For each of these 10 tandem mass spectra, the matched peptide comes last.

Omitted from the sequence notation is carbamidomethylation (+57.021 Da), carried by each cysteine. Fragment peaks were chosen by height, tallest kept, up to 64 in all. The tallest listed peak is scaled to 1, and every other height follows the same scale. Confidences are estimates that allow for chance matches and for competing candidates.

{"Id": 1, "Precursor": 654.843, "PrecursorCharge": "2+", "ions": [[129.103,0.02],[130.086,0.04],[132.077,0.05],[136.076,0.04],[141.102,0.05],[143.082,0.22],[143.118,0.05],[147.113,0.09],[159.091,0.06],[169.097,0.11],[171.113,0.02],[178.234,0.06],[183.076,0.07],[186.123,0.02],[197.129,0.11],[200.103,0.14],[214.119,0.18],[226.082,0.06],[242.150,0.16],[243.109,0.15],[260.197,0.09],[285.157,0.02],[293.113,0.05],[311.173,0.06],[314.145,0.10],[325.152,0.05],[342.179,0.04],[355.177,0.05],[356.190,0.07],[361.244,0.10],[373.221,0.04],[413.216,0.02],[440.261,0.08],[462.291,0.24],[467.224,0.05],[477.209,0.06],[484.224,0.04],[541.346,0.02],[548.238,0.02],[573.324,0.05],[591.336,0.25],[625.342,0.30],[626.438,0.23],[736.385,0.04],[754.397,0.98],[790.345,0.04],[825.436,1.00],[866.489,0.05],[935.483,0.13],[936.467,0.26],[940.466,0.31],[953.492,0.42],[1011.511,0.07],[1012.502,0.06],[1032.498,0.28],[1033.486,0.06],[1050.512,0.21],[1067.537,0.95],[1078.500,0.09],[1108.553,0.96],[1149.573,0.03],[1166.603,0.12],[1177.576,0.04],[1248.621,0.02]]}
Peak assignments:
147.113: y_1
260.197: y_2
361.244: y_3
462.291: y_4
591.336: y_5
754.397: y_6
825.436: y_7
953.492: y_8
1067.537: y_9
1166.603: y_10
143.082: b_2
242.150: b_3
356.190: b_4
129.103: y_1-H2O
130.086: y_1-NH3
573.324: y_5-H2O
736.385: y_6-H2O
935.483: y_8-H2O
936.467: y_8-NH3
1050.512: y_9-NH3
1149.573: y_10-NH3
467.224: b_5-NH3
143.118: internal AV-CO
171.113: internal AV
186.123: internal VN-CO
200.103: internal QA
214.119: internal VN
243.109: internal NQ
285.157: internal AVN
293.113: internal YE
314.145: internal NQA
342.179: internal VNQ
413.216: internal AVNQ
477.209: internal NQAY
136.076: imm. Y
Best candidate: AAVNQAYETTLK (confident, 99%)
Modifications: none
Chemical formula: C57H93N15O20
Monoisotopic mass: 1307.6721 Da
Bonds covered: 10 of 11
Order not shown by the fragments: none

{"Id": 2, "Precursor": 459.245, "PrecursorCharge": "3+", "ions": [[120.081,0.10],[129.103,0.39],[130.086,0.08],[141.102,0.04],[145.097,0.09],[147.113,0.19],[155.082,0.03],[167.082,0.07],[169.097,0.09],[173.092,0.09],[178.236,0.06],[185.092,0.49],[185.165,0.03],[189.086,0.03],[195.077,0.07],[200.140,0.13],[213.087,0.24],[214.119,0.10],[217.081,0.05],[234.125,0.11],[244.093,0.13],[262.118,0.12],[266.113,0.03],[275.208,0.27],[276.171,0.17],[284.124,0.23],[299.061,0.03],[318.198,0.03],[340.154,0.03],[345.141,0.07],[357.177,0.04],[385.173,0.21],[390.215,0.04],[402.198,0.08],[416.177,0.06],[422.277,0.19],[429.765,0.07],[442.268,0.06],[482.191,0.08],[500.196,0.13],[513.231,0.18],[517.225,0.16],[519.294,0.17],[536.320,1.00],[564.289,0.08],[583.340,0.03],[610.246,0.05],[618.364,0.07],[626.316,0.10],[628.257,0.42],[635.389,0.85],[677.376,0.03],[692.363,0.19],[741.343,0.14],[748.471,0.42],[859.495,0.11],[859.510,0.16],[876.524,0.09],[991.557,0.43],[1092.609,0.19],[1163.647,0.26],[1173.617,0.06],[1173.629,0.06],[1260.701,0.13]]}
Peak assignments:
147.113: y_1
275.208: y_2
422.277: y_3
536.320: y_4
635.389: y_5
318.198: y_5++
748.471: y_6
876.524: y_7
991.557: y_8
1092.609: y_9
1163.647: y_10
1260.701: y_11
213.087: b_2
284.124: b_3
385.173: b_4
500.196: b_5
628.257: b_6
741.343: b_7
129.103: y_1-H2O
130.086: y_1-NH3
519.294: y_4-NH3
618.364: y_5-NH3
859.510: y_7-NH3
195.077: b_2-H2O
266.113: b_3-H2O
482.191: b_5-H2O
610.246: b_6-H2O
185.092: a_2
357.177: a_4
141.102: internal PA-CO
145.097: internal AT-CO
155.082: internal AT-H2O
169.097: internal PA
173.092: internal AT
189.086: internal TD-CO
214.119: internal VN
217.081: internal TD
234.125: internal NF-CO
244.093: internal DQ
262.118: internal NF
276.171: internal FK
345.141: internal TDQ
390.215: internal NFK
416.177: internal ATDQ
513.231: internal PATDQ
626.316: internal PATDQL
120.081: imm. F
Best candidate: DPATDQLVNFKK (confident, 99%)
Modifications: none
Chemical formula: C61H98N16O20
Monoisotopic mass: 1374.7143 Da
Bonds covered: 11 of 11
Source protein: Catalase (LOC113495760, A0A7E5VQN8)
Organism: Trichoplusia ni
Order not shown by the fragments: none

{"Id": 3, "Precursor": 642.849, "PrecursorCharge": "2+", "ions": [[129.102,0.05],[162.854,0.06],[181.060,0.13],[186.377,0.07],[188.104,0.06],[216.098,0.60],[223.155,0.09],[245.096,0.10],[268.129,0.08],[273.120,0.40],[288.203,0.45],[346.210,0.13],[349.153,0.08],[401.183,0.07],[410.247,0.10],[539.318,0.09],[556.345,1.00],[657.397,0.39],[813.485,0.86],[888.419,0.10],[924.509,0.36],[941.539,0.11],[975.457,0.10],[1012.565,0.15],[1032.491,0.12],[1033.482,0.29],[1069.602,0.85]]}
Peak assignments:
346.210: y_3
556.345: y_5
657.397: y_6
813.485: y_8
941.539: y_9
1069.602: y_11
216.098: b_2
273.120: b_3
129.102: y_1-H2O
539.318: y_5-NH3
924.509: y_9-NH3
188.104: a_2
Best candidate: SQGAQGVTPLAQK (confident, 99%)
Modifications: none
Chemical formula: C54H93N17O19
Monoisotopic mass: 1283.6834 Da
Bonds covered: 7 of 12
Source protein: Uncharacterized protein LOC113503152 (LOC113503152, A0A7E5WKB0)
Organism: Trichoplusia ni
Order not shown by the fragments: S1-Q2, G6-V7, P9-L10, A11-K13

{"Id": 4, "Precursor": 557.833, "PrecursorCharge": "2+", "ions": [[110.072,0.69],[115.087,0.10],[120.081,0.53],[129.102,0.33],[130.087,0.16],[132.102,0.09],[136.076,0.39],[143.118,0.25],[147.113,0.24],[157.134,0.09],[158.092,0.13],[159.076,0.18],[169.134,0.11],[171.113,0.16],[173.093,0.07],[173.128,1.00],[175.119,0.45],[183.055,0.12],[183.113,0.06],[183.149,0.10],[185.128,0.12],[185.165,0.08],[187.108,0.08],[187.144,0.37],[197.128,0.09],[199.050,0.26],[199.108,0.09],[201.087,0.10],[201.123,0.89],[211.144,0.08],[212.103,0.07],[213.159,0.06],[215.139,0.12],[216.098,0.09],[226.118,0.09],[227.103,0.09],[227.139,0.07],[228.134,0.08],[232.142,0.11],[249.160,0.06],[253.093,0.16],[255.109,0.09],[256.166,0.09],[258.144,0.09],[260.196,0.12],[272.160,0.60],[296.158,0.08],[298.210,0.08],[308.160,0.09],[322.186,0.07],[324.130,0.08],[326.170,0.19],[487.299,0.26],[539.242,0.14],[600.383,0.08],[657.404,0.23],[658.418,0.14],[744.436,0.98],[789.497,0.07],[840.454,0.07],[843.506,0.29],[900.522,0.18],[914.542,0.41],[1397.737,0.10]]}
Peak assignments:
175.119: y_1
232.142: y_2
487.299: y_5
600.383: y_6
657.404: y_7
744.436: y_8
843.506: y_9
914.542: y_10
201.123: b_2
272.160: b_3
158.092: y_1-NH3
183.113: b_2-H2O
173.128: a_2
143.118: internal AV-CO
157.134: internal LA-CO
171.113: internal AV
185.128: internal LA
187.108: internal VS
228.134: internal GLG
256.166: internal GVV
258.144: internal AVS
Best candidate: SLAVSGLGVVGR (confident, 99%)
Modifications: none
Chemical formula: C48H87N15O15
Monoisotopic mass: 1113.6506 Da
Bonds covered: 8 of 11
Order not shown by the fragments: S1-L2, G8-V10

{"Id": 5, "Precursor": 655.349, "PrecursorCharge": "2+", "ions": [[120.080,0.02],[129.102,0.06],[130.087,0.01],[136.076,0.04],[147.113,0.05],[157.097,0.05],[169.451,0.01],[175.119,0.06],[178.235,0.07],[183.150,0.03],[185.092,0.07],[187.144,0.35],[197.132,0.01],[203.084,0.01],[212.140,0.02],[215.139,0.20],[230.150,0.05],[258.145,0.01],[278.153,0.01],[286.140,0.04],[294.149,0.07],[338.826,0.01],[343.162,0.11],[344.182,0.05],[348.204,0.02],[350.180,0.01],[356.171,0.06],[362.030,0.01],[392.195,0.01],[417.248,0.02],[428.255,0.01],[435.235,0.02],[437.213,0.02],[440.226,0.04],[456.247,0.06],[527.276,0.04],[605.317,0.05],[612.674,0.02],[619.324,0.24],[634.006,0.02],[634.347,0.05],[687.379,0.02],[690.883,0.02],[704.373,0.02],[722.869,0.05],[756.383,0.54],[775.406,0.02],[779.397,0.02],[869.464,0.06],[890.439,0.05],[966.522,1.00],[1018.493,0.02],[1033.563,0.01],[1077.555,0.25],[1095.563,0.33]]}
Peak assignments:
175.119: y_1
417.248: y_3
619.324: y_5
756.383: y_6
869.464: y_7
435.235: y_7++
966.522: y_8
1095.563: y_9
215.139: b_2
344.182: b_3
1077.555: y_9-H2O
197.132: b_2-H2O
187.144: a_2
203.084: internal AM
348.204: internal PLH
Best candidate: TLEPLHAMLER (confident, 99%)
Modifications: none
Chemical formula: C57H96N16O17S
Monoisotopic mass: 1308.6860 Da
Bonds covered: 7 of 10
Order not shown by the fragments: T1-L2, A7-M8, L9-E10

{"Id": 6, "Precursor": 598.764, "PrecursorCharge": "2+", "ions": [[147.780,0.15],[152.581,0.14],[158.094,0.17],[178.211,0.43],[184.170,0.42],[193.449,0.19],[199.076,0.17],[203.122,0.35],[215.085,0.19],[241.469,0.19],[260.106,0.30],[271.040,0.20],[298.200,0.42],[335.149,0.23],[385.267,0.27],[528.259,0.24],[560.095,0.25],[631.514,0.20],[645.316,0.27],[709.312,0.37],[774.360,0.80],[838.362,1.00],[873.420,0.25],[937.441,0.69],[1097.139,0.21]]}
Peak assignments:
335.149: y_2
709.312: y_5
838.362: y_6
260.106: b_3
158.094: y_1-NH3
645.316: y_5-CH4SO
774.360: y_6-CH4SO
873.420: y_7-CH4SO
Best candidate: GAMVENM[Oxidation]ICR (fairly confident, 90%)
Modifications: oxidation on M7
Chemical formula: C46H81N15O16S3
Monoisotopic mass: 1195.5148 Da
Bonds covered: 4 of 9
Order not shown by the fragments: G1-M3, N6-I8, C9-R10

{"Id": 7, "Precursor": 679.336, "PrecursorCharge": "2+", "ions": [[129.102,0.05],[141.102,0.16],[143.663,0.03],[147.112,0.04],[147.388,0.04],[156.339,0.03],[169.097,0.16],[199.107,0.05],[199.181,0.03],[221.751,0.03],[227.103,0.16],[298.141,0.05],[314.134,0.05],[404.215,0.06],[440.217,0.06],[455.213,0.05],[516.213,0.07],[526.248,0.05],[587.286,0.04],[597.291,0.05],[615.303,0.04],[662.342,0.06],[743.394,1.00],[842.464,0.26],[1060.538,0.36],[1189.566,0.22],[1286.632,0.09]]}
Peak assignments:
147.112: y_1
404.215: y_4
743.394: y_7
842.464: y_8
1060.538: y_10
1286.632: y_12
169.097: b_2
298.141: b_3
516.213: b_5
129.102: y_1-H2O
141.102: a_2
199.107: internal PE-CO
227.103: internal PE
314.134: internal PES
455.213: internal PLED
526.248: internal PLEDA
597.291: internal PLEDAA
Best candidate: APESMVPLEDAAK (confident, 99%)
Modifications: none
Chemical formula: C58H96N14O21S
Monoisotopic mass: 1356.6595 Da
Bonds covered: 7 of 12
Source protein: Organic cation transporter protein isoform X1 (LOC113498355, A0A7E5W1I9)
Organism: Trichoplusia ni
Order not shown by the fragments: S4-M5, P7-E9, D10-A12

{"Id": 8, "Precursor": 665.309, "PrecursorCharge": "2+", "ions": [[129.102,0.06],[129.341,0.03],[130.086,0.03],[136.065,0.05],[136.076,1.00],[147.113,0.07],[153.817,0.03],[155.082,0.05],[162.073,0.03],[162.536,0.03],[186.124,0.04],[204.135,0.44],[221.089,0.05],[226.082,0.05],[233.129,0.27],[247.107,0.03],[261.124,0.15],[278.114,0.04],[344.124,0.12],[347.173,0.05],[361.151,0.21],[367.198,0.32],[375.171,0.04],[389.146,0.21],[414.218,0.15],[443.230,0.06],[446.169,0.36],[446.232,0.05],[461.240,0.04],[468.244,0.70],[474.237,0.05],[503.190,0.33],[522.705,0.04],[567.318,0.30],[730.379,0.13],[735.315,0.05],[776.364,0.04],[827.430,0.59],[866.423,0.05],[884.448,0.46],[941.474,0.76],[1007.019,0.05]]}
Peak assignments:
147.113: y_1
204.135: y_2
367.198: y_3
468.244: y_4
567.318: y_5
730.379: y_6
827.430: y_7
414.218: y_7++
884.448: y_8
941.474: y_9
226.082: b_2
389.146: b_3
446.169: b_4
503.190: b_5
129.102: y_1-H2O
130.086: y_1-NH3
186.124: y_2-H2O
361.151: a_3
155.082: internal GP
233.129: internal PY-CO
261.124: internal PY
278.114: internal NY
461.240: internal PYVT
136.076: imm. Y
Best candidate: [Gln->pyro-Glu]-QNYGGPYVTYGK (confident, 99%)
Modifications: cyclisation to pyroglutamate on the N-terminus
Chemical formula: C62H84N14O19
Monoisotopic mass: 1328.6037 Da
Bonds covered: 10 of 11
Source protein: Cleft lip and palate transmembrane protein 1 homolog (LOC113497768, A0A7E5VY64)
Organism: Trichoplusia ni
Order not shown by the fragments: Q1-N2

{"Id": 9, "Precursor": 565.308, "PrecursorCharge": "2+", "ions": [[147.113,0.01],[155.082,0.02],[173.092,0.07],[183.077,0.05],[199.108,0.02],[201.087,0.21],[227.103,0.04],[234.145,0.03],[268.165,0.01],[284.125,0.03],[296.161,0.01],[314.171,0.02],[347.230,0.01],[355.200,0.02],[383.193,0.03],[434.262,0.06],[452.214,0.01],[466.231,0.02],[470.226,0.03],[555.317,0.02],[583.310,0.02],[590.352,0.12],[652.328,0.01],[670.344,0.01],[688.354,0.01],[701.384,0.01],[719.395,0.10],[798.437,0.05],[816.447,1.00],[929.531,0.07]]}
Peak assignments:
147.113: y_1
234.145: y_2
347.230: y_3
434.262: y_4
590.352: y_6
719.395: y_7
816.447: y_8
929.531: y_9
201.087: b_2
314.171: b_3
701.384: y_7-H2O
798.437: y_8-H2O
183.077: b_2-H2O
296.161: b_3-H2O
173.092: a_2
199.108: internal PE-CO
227.103: internal PE
284.125: internal PEG
383.193: internal PEGV
470.226: internal PEGVS
583.310: internal PEGVSI
Best candidate: EALPEGVSISK (confident, 99%)
Modifications: none
Chemical formula: C49H84N12O18
Monoisotopic mass: 1128.6027 Da
Bonds covered: 8 of 10
Order not shown by the fragments: E1-A2, G6-V7

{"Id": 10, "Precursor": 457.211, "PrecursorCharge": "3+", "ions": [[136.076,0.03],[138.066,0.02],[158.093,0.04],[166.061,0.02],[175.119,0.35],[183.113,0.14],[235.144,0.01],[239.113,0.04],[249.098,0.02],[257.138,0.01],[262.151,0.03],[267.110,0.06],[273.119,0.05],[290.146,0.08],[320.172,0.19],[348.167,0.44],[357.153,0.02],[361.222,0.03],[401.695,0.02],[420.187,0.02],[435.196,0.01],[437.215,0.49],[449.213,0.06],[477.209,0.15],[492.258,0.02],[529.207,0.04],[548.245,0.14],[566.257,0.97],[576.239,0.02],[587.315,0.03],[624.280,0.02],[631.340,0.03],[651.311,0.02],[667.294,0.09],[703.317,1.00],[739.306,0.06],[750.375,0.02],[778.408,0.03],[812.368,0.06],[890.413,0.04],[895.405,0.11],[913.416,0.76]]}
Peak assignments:
175.119: y_1
262.151: y_2
361.222: y_3
492.258: y_4
890.413: y_8
158.093: y_1-NH3
Best candidate: DNLHPEGDMVSR (fairly confident, 90%)
Modifications: none
Chemical formula: C55H88N18O21S
Monoisotopic mass: 1368.6092 Da
Bonds covered: 5 of 11
Order not shown by the fragments: D1-H4, P5-D8

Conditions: The study's record names Spodoptera frugiperda and Trichoplusia ni. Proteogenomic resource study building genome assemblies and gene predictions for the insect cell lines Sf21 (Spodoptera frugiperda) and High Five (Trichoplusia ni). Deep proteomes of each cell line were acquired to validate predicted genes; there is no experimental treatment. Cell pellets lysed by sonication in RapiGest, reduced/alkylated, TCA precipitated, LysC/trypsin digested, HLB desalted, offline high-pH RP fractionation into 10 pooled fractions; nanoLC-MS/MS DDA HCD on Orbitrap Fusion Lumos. The protein sample was treated with trypsin for digestion. Fragment m/z values are singly charged equivalents where a charge could be assigned, and as recorded otherwise.